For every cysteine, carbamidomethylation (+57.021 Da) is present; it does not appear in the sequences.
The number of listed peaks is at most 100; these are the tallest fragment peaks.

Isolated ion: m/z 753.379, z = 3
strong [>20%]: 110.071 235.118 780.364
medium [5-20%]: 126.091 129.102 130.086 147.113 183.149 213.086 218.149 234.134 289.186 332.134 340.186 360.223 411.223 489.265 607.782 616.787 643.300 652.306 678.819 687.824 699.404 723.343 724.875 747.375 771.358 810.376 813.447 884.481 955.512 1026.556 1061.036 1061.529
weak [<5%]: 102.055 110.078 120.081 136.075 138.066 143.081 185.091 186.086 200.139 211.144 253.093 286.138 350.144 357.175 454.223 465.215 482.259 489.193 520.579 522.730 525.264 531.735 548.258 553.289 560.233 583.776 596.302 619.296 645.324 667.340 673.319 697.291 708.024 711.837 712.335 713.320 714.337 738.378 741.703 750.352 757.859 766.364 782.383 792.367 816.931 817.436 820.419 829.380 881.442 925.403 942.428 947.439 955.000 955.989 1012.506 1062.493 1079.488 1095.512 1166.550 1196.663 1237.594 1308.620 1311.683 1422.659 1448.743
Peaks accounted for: y1 +K 147.113, y2 +A 218.149, y3 +A 289.186, y4 +A 360.223, y5 +E 489.265, y7 +PL 699.404, y8 +N 813.447, y9 +A 884.481, y10 +A 955.512, y11 +A 1026.556, y12 +K[+42.0106] 1196.663, y13 +D 1311.683, y14 +H 1448.743, y14 2+ 724.875, y16 2+ +AL 816.931, y18 2+ +FE 955.000, y19 2+ +D 1012.506, y20 2+ +P 1061.036, b2 +HP 235.118, b3 +D 350.144, b6 +FEA 697.291, b7 +L 810.376, b8 +H 947.439, b9 2+ +D 531.735, b10 2+ +K[+42.0106] 616.787, b11 2+ +A 652.306, b12 2+ +A 687.824, b13 2+ +A 723.343, b14 2+ +N 780.364, y1-H2O 129.102, y1-NH3 130.086, y2-H2O 200.139, b3-H2O 332.134, b7-H2O 792.367, b8-H2O 2+ 465.215, b9-H2O 2+ 522.730, b10-H2O 2+ 607.782, b11-H2O 2+ 643.300, b12-H2O 2+ 678.819, b13-H2O 2+ 714.337, b14-H2O 2+ 771.358, a7 782.383, precursor-H2O 3+ 747.375, int(AA) 143.081, int(PL-CO) 183.149, int(PD-CO) 185.091, int(AN) 186.086, int(PL) 211.144, int(PD) 213.086, int(HD) 253.093, int(DK[+42.0106]) 286.138, int(PLE) 340.186, int(DK[+42.0106]A) 357.175, int(PLEA) 411.223, int(PLEAA) 482.259, int(PDFE) 489.193, int(PDFEA) 560.233, int(PDFEAL) 673.319, imm(E) 102.055, imm(H) 110.071, imm(F) 120.081, imm(K(ac)-NH3) 126.091, y16 2+ 13C 817.436, y20 2+ 13C 1061.529
Putative peptide: HPDFEALHDK[+42.0106]AAANPLEAAAK
Confidence: high
Share of listed intensity explained: 85% | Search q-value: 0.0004 | Source protein: Succinate--CoA ligase [ADP-forming] subunit beta 1 (sucC1, Q9KY56) | Residues: 219-239 | Protein's organism: Streptomyces coelicolor | Precursor neutral mass: 2257.115 Da

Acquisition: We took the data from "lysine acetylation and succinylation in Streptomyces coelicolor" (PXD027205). Organism: Streptomyces coelicolor. The study maps lysine acetylation and succinylation in Streptomyces coelicolor and tests how deleting the sirtuin-type deacylases CobB1 and CobB2 changes them. Wild type was profiled for the acetylome, and wild type, ∆SccobB1 and ∆SccobB2 were quantified in three biological replicates after antibody enrichment of acetylated or succinylated peptides. Conditions of this sample: strain: M145; material: mycelium cells; medium: TSB with 50 mM glucose; time: log phase, 2 days. Proteins were proteolysed with trypsin. MS2 spectra: HCD, acquired on Q Exactive HF-X.